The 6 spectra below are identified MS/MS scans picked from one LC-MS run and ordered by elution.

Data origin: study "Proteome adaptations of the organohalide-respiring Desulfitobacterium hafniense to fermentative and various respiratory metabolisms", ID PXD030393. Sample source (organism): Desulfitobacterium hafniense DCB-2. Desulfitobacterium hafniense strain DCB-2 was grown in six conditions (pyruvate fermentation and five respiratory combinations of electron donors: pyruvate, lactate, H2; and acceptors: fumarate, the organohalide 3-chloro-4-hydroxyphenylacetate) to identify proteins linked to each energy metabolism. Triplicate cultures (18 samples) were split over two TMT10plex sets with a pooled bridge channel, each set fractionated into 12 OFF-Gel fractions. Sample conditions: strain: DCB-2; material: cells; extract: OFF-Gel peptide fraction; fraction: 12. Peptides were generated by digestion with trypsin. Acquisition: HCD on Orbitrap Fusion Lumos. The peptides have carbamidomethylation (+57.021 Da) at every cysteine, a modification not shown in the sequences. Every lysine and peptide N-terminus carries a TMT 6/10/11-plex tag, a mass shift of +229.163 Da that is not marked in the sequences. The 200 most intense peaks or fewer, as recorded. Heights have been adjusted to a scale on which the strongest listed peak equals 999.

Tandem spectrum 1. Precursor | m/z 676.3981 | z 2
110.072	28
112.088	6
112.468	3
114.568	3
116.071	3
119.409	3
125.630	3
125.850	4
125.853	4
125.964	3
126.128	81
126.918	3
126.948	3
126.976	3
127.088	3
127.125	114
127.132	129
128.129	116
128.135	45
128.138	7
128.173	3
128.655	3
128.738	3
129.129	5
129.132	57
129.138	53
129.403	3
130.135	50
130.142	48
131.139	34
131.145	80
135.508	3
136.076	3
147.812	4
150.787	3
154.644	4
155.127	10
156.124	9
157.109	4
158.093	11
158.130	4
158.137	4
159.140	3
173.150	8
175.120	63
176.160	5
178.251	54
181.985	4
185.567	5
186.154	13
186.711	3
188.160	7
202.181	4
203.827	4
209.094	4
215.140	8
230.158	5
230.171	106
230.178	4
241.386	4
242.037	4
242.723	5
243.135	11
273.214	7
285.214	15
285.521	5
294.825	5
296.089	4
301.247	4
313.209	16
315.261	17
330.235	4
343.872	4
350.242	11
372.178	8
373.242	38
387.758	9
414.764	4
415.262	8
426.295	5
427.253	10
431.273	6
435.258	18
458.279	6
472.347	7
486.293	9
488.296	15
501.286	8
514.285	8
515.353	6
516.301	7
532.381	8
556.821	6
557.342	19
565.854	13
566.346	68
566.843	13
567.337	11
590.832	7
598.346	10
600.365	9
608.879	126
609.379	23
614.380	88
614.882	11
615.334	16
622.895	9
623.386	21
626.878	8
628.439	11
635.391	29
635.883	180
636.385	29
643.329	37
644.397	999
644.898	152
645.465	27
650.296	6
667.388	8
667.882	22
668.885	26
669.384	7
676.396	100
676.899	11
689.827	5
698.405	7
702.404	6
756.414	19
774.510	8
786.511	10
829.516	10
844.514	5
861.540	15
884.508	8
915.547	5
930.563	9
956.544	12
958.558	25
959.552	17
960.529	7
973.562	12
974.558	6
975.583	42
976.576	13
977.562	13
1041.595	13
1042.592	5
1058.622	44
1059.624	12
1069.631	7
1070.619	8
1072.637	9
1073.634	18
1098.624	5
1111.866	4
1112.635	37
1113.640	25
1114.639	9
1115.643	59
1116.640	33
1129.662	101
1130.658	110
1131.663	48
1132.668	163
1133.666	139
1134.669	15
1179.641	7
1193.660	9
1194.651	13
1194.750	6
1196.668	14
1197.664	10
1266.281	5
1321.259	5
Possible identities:
1) M(ox)NSEIKR | 0.90
Share of listed intensity explained: 53%
Ions assigned:
| m/z | ion |
|---|---|
| 112.09 | R-17 immonium |
| 126.13 | reporter ion |
| 127.13 | reporter ion |
| 127.13 | reporter ion |
| 128.13 | reporter ion |
| 128.14 | reporter ion |
| 128.14 | reporter ion |
| 129.13 | reporter ion |
| 129.13 | reporter ion |
| 129.14 | reporter ion |
| 130.14 | reporter ion |
| 130.14 | reporter ion |
| 131.14 | reporter ion |
| 131.15 | reporter ion |
| 157.11 | y1-18 |
| 158.09 | y1-17 |
| 175.12 | y1 |
| 230.17 | intact tag |
| 387.76 | y4^2 |
| 427.25 | b2-64 |
| 431.27 | y5^2 |
| 488.30 | y6^2 |
| 514.29 | b3-64 |
| 515.35 | y2-17 |
| 532.38 | y2 |
| 628.44 | y3-17 |
| 643.33 | b4-64 |
| 644.40 | precursor-64^2 |
| 644.90 | precursor-64^2 M+1 |
| 645.47 | y3 |
| 667.39 | precursor-18^2 |
| 667.88 | precursor-17^2 |
| 676.40 | precursor^2 |
| 676.90 | precursor^2 M+1 |
| 756.41 | b5-64 |
| 774.51 | y4 |
| 844.51 | y5-17 |
| 861.54 | y5 |
| 958.56 | y6-17 |
| 975.58 | y6 |

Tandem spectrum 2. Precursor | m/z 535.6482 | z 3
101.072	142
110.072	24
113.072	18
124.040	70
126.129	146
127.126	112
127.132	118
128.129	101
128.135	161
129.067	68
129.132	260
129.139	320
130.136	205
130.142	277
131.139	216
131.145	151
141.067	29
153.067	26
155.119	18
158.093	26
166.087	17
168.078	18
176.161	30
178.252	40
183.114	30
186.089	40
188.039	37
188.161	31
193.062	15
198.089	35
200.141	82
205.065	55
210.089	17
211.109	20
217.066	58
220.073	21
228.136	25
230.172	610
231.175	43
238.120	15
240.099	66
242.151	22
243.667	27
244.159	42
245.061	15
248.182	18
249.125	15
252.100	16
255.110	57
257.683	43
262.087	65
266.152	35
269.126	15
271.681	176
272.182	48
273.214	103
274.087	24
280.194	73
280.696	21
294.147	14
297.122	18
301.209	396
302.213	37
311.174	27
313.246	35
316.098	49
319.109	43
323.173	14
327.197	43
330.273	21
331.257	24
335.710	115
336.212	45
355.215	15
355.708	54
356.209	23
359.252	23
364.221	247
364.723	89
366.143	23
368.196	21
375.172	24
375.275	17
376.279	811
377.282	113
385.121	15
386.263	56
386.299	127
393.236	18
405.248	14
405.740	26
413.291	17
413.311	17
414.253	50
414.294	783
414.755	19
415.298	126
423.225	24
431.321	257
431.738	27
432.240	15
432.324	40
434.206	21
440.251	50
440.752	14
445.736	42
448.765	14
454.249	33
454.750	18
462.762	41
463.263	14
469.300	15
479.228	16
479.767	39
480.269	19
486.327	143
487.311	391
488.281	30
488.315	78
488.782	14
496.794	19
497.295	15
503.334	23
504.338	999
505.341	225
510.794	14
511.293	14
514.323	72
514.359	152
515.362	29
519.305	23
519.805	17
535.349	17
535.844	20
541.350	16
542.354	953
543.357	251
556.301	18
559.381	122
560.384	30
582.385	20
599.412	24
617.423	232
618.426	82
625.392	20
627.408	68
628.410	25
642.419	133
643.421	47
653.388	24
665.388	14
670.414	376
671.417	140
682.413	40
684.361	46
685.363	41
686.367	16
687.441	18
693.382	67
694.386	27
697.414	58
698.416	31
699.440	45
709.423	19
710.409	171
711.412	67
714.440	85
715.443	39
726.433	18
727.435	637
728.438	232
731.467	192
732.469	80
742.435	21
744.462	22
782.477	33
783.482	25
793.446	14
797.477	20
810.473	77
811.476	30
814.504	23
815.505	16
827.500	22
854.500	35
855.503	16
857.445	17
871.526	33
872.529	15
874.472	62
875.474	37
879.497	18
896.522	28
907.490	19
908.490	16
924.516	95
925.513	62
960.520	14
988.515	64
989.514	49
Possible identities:
1) ALQQGM(ox)NLQK | 0.99
Share of listed intensity explained: 74%
Ions assigned:
| m/z | ion |
|---|---|
| 101.07 | Q immonium |
| 126.13 | reporter ion |
| 127.13 | reporter ion |
| 127.13 | reporter ion |
| 128.13 | reporter ion |
| 128.14 | reporter ion |
| 129.13 | reporter ion |
| 129.14 | reporter ion |
| 130.14 | reporter ion |
| 130.14 | reporter ion |
| 131.14 | reporter ion |
| 131.15 | reporter ion |
| 158.09 | QG-28 internal |
| 186.09 | QG internal |
| 200.14 | NL-28 internal |
| 205.07 | GM(ox) internal |
| 228.14 | NL internal |
| 230.17 | intact tag |
| 231.18 | intact tag M+1 |
| 242.15 | LQ internal |
| 244.16 | y2-17^2 |
| 262.09 | M(ox)N internal |
| 273.21 | a1 |
| 301.21 | b1 |
| 302.21 | b1 M+1 |
| 319.11 | GM(ox)N internal |
| 359.25 | y1-17 |
| 375.17 | M(ox)NL internal |
| 376.28 | y1 |
| 377.28 | y1 M+1 |
| 386.30 | a2 |
| 414.29 | b2 |
| 415.30 | b2 M+1 |
| 486.33 | y2-18 |
| 487.31 | y2-17 |
| 488.32 | y2-17 M+1 |
| 504.34 | y2 |
| 505.34 | y2 M+1 |
| 514.36 | a3 |
| 515.36 | a3 M+1 |
| 542.35 | b3 |
| 543.36 | b3 M+1 |
| 599.41 | y3-18 |
| 617.42 | y3 |
| 618.43 | y3 M+1 |
| 642.42 | a4 |
| 643.42 | a4 M+1 |
| 653.39 | b4-17 |
| 670.41 | b4 |
| 671.42 | b4 M+1 |
| 699.44 | a5 |
| 709.42 | b5-18 |
| 710.41 | b5-17 |
| 711.41 | b5-17 M+1 |
| 714.44 | y4-17 |
| 715.44 | y4-17 M+1 |
| 727.44 | b5 |
| 728.44 | b5 M+1 |
| 731.47 | y4 |
| 732.47 | y4 M+1 |
| 810.47 | b6-64 |
| 811.48 | b6-64 M+1 |
| 814.50 | y5-64 |
| 815.51 | y5-64 M+1 |
| 857.45 | b6-17 |
| 871.53 | y6-64 |
| 872.53 | y6-64 M+1 |
| 874.47 | b6 |
| 875.47 | b6 M+1 |
| 924.52 | b7-64 |
| 925.51 | b7-64 M+1 |
| 960.52 | a7 |
| 988.52 | b7 |
| 989.51 | b7 M+1 |

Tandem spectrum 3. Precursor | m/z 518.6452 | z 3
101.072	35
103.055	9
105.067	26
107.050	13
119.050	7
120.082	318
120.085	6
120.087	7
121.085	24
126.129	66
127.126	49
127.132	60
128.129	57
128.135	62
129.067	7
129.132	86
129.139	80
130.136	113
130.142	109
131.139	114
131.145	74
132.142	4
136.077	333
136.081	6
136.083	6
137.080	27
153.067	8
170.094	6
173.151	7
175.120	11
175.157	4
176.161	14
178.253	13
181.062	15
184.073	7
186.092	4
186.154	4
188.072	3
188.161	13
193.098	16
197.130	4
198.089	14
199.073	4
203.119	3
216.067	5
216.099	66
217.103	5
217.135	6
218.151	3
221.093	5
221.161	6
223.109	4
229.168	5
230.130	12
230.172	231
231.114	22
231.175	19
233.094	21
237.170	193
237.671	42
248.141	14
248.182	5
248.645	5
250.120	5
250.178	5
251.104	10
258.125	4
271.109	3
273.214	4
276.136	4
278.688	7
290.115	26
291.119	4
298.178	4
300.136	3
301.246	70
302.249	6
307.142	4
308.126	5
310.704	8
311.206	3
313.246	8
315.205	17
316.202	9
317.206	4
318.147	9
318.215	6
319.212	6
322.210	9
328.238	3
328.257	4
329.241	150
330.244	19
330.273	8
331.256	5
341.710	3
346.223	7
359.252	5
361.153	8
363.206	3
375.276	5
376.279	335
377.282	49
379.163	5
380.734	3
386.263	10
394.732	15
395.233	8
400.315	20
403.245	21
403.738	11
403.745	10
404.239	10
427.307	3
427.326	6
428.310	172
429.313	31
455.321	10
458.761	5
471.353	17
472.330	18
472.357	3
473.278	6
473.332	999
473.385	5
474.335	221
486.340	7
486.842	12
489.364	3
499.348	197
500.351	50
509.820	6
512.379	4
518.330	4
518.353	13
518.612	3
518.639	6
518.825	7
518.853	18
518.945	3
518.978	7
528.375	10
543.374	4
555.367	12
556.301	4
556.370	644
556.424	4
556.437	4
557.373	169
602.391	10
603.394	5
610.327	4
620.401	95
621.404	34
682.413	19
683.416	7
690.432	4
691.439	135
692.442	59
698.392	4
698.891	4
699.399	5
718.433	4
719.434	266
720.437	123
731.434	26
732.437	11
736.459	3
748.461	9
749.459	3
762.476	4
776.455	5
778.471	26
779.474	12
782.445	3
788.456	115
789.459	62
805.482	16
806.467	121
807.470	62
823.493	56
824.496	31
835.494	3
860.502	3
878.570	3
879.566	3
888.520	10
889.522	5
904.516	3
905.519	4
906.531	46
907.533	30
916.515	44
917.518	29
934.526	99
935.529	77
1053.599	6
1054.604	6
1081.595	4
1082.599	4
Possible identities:
1) VVAGYSQFPK | 0.99
Share of listed intensity explained: 89%
Ions assigned:
| m/z | ion |
|---|---|
| 101.07 | Q immonium |
| 120.08 | F immonium |
| 121.09 | F immonium M+1 |
| 126.13 | reporter ion |
| 127.13 | reporter ion |
| 127.13 | reporter ion |
| 128.13 | reporter ion |
| 128.14 | reporter ion |
| 129.07 | AG internal |
| 129.13 | reporter ion |
| 129.14 | reporter ion |
| 130.14 | reporter ion |
| 130.14 | reporter ion |
| 131.14 | reporter ion |
| 131.15 | reporter ion |
| 132.14 | reporter ion M+1 |
| 136.08 | Y immonium |
| 137.08 | Y immonium M+1 |
| 193.10 | GY-28 internal |
| 198.09 | SQ-18 internal |
| 216.10 | SQ internal |
| 217.10 | SQ internal M+1 |
| 221.09 | GY internal |
| 223.11 | YS-28 internal |
| 230.17 | intact tag |
| 231.18 | intact tag M+1 |
| 233.09 | YS-18 internal |
| 237.17 | y2^2 |
| 237.67 | y2^2 M+1 |
| 248.14 | QF-28 internal |
| 251.10 | YS internal |
| 276.14 | QF internal |
| 290.12 | GYS-18 internal |
| 291.12 | GYS-18 internal M+1 |
| 301.25 | a1 |
| 302.25 | a1 M+1 |
| 308.13 | GYS internal |
| 310.70 | y3^2 |
| 311.21 | y3^2 M+1 |
| 329.24 | b1 |
| 330.24 | b1 M+1 |
| 359.25 | y1-17 |
| 361.15 | YSQ-18 internal |
| 376.28 | y1 |
| 377.28 | y1 M+1 |
| 379.16 | YSQ internal |
| 400.32 | a2 |
| 428.31 | b2 |
| 429.31 | b2 M+1 |
| 455.32 | y2-18 |
| 471.35 | a3 |
| 472.36 | a3 M+1 |
| 473.33 | y2 |
| 474.34 | y2 M+1 |
| 499.35 | b3 |
| 500.35 | b3 M+1 |
| 528.38 | a4 |
| 556.37 | b4 |
| 557.37 | b4 M+1 |
| 602.39 | y3-18 |
| 603.39 | y3-18 M+1 |
| 620.40 | y3 |
| 621.40 | y3 M+1 |
| 691.44 | a5 |
| 692.44 | a5 M+1 |
| 719.43 | b5 |
| 720.44 | b5 M+1 |
| 731.43 | y4-17 |
| 732.44 | y4-17 M+1 |
| 748.46 | y4 |
| 749.46 | y4 M+1 |
| 778.47 | a6 |
| 779.47 | a6 M+1 |
| 788.46 | b6-18 |
| 789.46 | b6-18 M+1 |
| 806.47 | b6 |
| 807.47 | b6 M+1 |
| 835.49 | y5 |
| 906.53 | a7 |
| 907.53 | a7 M+1 |
| 916.52 | b7-18 |
| 917.52 | b7-18 M+1 |
| 934.53 | b7 |
| 935.53 | b7 M+1 |
| 1053.60 | a8 |
| 1054.60 | a8 M+1 |
| 1081.60 | b8 |
| 1082.60 | b8 M+1 |

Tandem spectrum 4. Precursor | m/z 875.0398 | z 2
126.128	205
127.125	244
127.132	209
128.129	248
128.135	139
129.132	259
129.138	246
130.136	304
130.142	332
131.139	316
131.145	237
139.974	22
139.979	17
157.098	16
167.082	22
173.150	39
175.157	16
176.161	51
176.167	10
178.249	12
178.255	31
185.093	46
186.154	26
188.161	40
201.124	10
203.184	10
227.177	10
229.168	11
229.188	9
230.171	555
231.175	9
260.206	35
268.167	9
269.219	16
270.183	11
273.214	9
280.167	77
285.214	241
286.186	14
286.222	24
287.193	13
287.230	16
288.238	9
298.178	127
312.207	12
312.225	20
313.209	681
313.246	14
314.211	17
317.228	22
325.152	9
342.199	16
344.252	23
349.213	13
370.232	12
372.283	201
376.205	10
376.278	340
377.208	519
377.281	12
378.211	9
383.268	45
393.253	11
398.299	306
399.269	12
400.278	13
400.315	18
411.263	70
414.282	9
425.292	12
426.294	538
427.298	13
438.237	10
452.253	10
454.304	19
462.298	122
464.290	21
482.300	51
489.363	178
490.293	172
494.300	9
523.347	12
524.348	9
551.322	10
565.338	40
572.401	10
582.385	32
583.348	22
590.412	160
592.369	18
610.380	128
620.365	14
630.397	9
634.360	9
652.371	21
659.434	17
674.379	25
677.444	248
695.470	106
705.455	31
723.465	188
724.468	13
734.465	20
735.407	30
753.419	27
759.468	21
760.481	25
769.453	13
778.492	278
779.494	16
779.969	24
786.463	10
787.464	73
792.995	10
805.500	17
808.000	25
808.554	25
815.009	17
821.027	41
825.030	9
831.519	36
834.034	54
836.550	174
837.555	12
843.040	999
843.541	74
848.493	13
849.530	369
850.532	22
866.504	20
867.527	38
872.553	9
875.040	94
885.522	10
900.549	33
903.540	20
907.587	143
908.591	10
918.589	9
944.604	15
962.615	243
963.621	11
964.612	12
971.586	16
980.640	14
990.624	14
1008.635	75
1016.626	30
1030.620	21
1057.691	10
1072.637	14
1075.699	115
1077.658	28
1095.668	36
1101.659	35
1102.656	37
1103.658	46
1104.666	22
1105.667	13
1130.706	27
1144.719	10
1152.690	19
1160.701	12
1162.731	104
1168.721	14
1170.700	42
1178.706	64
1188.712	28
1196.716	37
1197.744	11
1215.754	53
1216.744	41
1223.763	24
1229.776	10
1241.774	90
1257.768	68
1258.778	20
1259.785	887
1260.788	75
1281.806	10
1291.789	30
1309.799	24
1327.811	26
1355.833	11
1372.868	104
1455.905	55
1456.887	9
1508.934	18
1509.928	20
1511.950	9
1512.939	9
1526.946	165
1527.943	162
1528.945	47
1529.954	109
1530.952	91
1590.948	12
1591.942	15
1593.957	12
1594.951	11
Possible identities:
1) M(ox)IPSLLATSTLK | 0.99
Share of listed intensity explained: 70%
Ions assigned:
| m/z | ion |
|---|---|
| 126.13 | reporter ion |
| 127.13 | reporter ion |
| 127.13 | reporter ion |
| 128.13 | reporter ion |
| 128.14 | reporter ion |
| 129.13 | reporter ion |
| 129.14 | reporter ion |
| 130.14 | reporter ion |
| 130.14 | reporter ion |
| 131.14 | reporter ion |
| 131.15 | reporter ion |
| 230.17 | intact tag |
| 231.18 | intact tag M+1 |
| 280.17 | IPS-18 internal |
| 298.18 | IPS internal |
| 314.21 | SLL internal |
| 349.21 | a1 |
| 376.28 | y1 |
| 377.21 | b1 |
| 377.28 | y1 M+1 |
| 378.21 | b1 M+1 |
| 411.26 | IPSL internal |
| 426.29 | b2-64 |
| 427.30 | b2-64 M+1 |
| 462.30 | a2 |
| 482.30 | PSLLA internal |
| 489.36 | y2 |
| 490.29 | b2 |
| 523.35 | b3-64 |
| 572.40 | y3-18 |
| 583.35 | PSLLAT internal |
| 590.41 | y3 |
| 610.38 | b4-64 |
| 630.40 | y10^2 |
| 659.43 | y4-18 |
| 674.38 | b4 |
| 677.44 | y4 |
| 723.47 | b5-64 |
| 724.47 | b5-64 M+1 |
| 759.47 | a5 |
| 760.48 | y5-18 |
| 769.45 | b5-18 |
| 778.49 | y5 |
| 779.49 | y5 M+1 |
| 787.46 | b5 |
| 831.52 | y6-18 |
| 836.55 | b6-64 |
| 837.56 | b6-64 M+1 |
| 843.04 | precursor-64^2 |
| 843.54 | precursor-64^2 M+1 |
| 849.53 | y6 |
| 850.53 | y6 M+1 |
| 872.55 | a6 |
| 875.04 | precursor^2 |
| 900.55 | b6 |
| 907.59 | b7-64 |
| 908.59 | b7-64 M+1 |
| 944.60 | y7-18 |
| 962.62 | y7 |
| 963.62 | y7 M+1 |
| 971.59 | b7 |
| 1008.64 | b8-64 |
| 1057.69 | y8-18 |
| 1072.64 | b8 |
| 1075.70 | y8 |
| 1095.67 | b9-64 |
| 1144.72 | y9-18 |
| 1162.73 | y9 |
| 1196.72 | b10-64 |
| 1241.77 | y10-18 |
| 1259.79 | y10 |
| 1260.79 | y10 M+1 |
| 1309.80 | b11-64 |
| 1355.83 | y11-17 |
| 1372.87 | y11 |

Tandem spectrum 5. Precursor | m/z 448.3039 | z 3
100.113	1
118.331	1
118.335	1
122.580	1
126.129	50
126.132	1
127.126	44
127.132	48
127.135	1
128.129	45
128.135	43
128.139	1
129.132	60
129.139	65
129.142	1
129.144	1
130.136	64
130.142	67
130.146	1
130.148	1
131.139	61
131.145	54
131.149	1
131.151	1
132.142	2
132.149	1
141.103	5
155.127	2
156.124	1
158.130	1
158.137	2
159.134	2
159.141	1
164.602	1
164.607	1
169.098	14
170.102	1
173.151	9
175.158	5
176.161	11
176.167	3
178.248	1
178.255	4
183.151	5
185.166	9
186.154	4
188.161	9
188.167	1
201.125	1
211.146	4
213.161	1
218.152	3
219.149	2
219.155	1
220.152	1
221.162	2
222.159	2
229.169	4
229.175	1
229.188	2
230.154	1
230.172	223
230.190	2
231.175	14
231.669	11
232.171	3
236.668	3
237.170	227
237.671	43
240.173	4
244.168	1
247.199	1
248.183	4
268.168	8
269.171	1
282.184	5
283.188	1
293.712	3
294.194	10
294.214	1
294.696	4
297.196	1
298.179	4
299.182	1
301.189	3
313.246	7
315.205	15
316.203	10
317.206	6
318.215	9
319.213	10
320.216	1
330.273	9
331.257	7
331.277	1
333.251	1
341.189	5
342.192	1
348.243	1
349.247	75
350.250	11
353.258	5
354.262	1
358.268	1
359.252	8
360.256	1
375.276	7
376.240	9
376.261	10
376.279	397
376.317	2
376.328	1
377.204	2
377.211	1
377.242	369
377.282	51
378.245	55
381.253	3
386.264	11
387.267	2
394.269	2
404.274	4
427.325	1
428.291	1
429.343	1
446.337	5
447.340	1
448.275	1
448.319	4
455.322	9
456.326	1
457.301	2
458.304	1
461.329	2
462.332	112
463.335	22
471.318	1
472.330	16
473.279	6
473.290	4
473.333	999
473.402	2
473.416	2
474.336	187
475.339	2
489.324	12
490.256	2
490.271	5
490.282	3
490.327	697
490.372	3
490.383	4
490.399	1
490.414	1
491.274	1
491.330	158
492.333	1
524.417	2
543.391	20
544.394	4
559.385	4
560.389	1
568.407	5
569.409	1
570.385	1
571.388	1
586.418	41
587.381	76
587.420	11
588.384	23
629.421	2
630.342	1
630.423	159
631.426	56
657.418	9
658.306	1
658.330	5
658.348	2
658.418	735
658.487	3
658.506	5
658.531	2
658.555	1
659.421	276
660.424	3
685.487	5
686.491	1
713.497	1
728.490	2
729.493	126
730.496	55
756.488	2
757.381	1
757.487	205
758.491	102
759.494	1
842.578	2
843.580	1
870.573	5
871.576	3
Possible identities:
1) FIPAVLPK | 0.99
Share of listed intensity explained: 86%
Ions assigned:
| m/z | ion |
|---|---|
| 126.13 | reporter ion |
| 126.13 | reporter ion |
| 127.13 | reporter ion |
| 127.13 | reporter ion |
| 127.14 | reporter ion |
| 128.13 | reporter ion |
| 128.14 | reporter ion |
| 128.14 | reporter ion |
| 129.13 | reporter ion |
| 129.14 | reporter ion |
| 129.14 | reporter ion |
| 129.14 | reporter ion |
| 130.14 | reporter ion |
| 130.14 | reporter ion |
| 130.15 | reporter ion |
| 130.15 | reporter ion |
| 131.14 | reporter ion |
| 131.15 | reporter ion |
| 131.15 | reporter ion |
| 131.15 | reporter ion |
| 141.10 | PA-28 internal |
| 169.10 | PA internal |
| 170.10 | PA internal M+1 |
| 183.15 | IP-28 internal |
| 185.17 | VL-28 internal |
| 211.15 | IP internal |
| 213.16 | VL internal |
| 230.17 | intact tag |
| 231.18 | intact tag M+1 |
| 237.17 | y2^2 |
| 237.67 | y2^2 M+1 |
| 268.17 | PAV internal |
| 269.17 | PAV internal M+1 |
| 282.18 | IPA internal |
| 283.19 | IPA internal M+1 |
| 293.71 | y3^2 |
| 294.21 | y3^2 M+1 |
| 349.25 | a1 |
| 350.25 | a1 M+1 |
| 358.27 | y1-18 |
| 359.25 | y1-17 |
| 360.26 | y1-17 M+1 |
| 376.28 | y1 |
| 377.24 | b1 |
| 378.25 | b1 M+1 |
| 381.25 | IPAV internal |
| 455.32 | y2-18 |
| 456.33 | y2-18 M+1 |
| 462.33 | a2 |
| 463.34 | a2 M+1 |
| 473.33 | y2 |
| 474.34 | y2 M+1 |
| 475.34 | y2 M+2 |
| 490.33 | b2 |
| 559.39 | a3 |
| 560.39 | a3 M+1 |
| 568.41 | y3-18 |
| 569.41 | y3-18 M+1 |
| 586.42 | y3 |
| 587.38 | b3 |
| 587.42 | y3 M+1 |
| 588.38 | b3 M+1 |
| 630.42 | a4 |
| 631.43 | a4 M+1 |
| 658.42 | b4 |
| 685.49 | y4 |
| 686.49 | y4 M+1 |
| 729.49 | a5 |
| 730.50 | a5 M+1 |
| 757.49 | b5 |
| 758.49 | b5 M+1 |
| 759.49 | b5 M+2 |
| 842.58 | a6 |
| 843.58 | a6 M+1 |
| 870.57 | b6 |
| 871.58 | b6 M+1 |

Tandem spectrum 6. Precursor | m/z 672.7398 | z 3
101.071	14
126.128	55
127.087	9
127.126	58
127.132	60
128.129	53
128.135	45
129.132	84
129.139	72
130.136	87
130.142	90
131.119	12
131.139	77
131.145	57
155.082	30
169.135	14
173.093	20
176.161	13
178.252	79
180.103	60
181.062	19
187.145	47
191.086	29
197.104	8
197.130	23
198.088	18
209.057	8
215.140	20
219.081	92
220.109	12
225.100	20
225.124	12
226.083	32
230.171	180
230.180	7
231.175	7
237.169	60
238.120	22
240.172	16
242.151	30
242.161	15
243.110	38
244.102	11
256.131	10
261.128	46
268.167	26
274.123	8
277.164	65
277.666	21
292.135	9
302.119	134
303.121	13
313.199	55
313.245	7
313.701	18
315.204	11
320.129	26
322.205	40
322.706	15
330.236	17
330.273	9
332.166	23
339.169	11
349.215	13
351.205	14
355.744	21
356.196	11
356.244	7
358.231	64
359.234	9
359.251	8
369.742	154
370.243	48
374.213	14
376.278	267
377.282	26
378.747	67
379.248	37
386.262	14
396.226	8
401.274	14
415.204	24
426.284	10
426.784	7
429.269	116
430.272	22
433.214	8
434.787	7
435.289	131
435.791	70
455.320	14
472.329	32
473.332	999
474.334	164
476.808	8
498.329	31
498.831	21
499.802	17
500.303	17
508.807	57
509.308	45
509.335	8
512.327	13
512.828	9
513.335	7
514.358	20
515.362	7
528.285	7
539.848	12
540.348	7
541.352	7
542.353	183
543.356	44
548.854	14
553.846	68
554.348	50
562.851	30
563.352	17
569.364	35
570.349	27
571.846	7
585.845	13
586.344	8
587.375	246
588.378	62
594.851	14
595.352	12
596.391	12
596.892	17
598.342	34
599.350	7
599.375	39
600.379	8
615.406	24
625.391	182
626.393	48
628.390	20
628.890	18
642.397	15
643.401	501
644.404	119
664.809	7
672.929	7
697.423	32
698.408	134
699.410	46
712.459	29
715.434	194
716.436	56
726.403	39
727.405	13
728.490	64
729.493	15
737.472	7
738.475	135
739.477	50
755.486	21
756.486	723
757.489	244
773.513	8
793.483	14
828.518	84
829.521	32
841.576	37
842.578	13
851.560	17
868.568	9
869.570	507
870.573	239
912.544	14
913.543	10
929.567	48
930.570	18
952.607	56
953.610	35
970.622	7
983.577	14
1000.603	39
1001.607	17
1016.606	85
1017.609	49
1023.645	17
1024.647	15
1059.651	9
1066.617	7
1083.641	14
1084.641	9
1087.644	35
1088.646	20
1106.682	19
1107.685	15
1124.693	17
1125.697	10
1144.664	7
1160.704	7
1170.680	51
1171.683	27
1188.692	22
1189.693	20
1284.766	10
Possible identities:
1) QALTLLM(ox)ATLQNPK | 0.99
Share of listed intensity explained: 78%
Ions assigned:
| m/z | ion |
|---|---|
| 101.07 | Q immonium |
| 126.13 | reporter ion |
| 127.13 | reporter ion |
| 127.13 | reporter ion |
| 128.13 | reporter ion |
| 128.14 | reporter ion |
| 129.13 | reporter ion |
| 129.14 | reporter ion |
| 130.14 | reporter ion |
| 130.14 | reporter ion |
| 131.14 | reporter ion |
| 131.15 | reporter ion |
| 155.08 | AT-18 internal |
| 173.09 | AT internal |
| 187.15 | LT-28 internal |
| 191.09 | M(ox)A-28 internal |
| 197.13 | LT-18 internal |
| 215.14 | LT internal |
| 219.08 | M(ox)A internal |
| 230.17 | intact tag |
| 231.18 | intact tag M+1 |
| 237.17 | y2^2 |
| 242.15 | LQ internal |
| 243.11 | QN internal |
| 261.13 | LM(ox) internal |
| 302.12 | M(ox)AT-18 internal |
| 303.12 | M(ox)AT-18 internal M+1 |
| 320.13 | M(ox)AT internal |
| 330.24 | a1 |
| 332.17 | LM(ox)A internal |
| 356.20 | LQN internal |
| 358.23 | b1 |
| 359.23 | b1 M+1 |
| 359.25 | y1-17 |
| 374.21 | LLM(ox) internal |
| 376.28 | y1 |
| 377.28 | y1 M+1 |
| 401.27 | a2 |
| 429.27 | b2 |
| 430.27 | b2 M+1 |
| 433.21 | LM(ox)AT internal |
| 455.32 | y2-18 |
| 473.33 | y2 |
| 474.33 | y2 M+1 |
| 514.36 | a3 |
| 515.36 | a3 M+1 |
| 542.35 | b3 |
| 543.36 | b3 M+1 |
| 569.36 | y3-18 |
| 570.35 | y3-17 |
| 587.38 | y3 |
| 588.38 | y3 M+1 |
| 615.41 | a4 |
| 625.39 | b4-18 |
| 626.39 | b4-18 M+1 |
| 643.40 | b4 |
| 644.40 | b4 M+1 |
| 697.42 | y4-18 |
| 698.41 | y4-17 |
| 699.41 | y4-17 M+1 |
| 715.43 | y4 |
| 716.44 | y4 M+1 |
| 728.49 | a5 |
| 729.49 | a5 M+1 |
| 738.48 | b5-18 |
| 739.48 | b5-18 M+1 |
| 756.49 | b5 |
| 757.49 | b5 M+1 |
| 828.52 | y5 |
| 829.52 | y5 M+1 |
| 841.58 | a6 |
| 842.58 | a6 M+1 |
| 851.56 | b6-18 |
| 869.57 | b6 |
| 870.57 | b6 M+1 |
| 912.54 | y6-17 |
| 913.54 | y6-17 M+1 |
| 929.57 | y6 |
| 930.57 | y6 M+1 |
| 952.61 | b7-64 |
| 953.61 | b7-64 M+1 |
| 983.58 | y7-17 |
| 1000.60 | y7 |
| 1001.61 | y7 M+1 |
| 1016.61 | b7 |
| 1017.61 | b7 M+1 |
| 1023.65 | b8-64 |
| 1024.65 | b8-64 M+1 |
| 1059.65 | a8 |
| 1083.64 | y8-64 |
| 1084.64 | y8-64 M+1 |
| 1087.64 | b8 |
| 1088.65 | b8 M+1 |
| 1124.69 | b9-64 |
| 1125.70 | b9-64 M+1 |
| 1160.70 | a9 |
| 1170.68 | b9-18 |
| 1171.68 | b9-18 M+1 |
| 1188.69 | b9 |
| 1189.69 | b9 M+1 |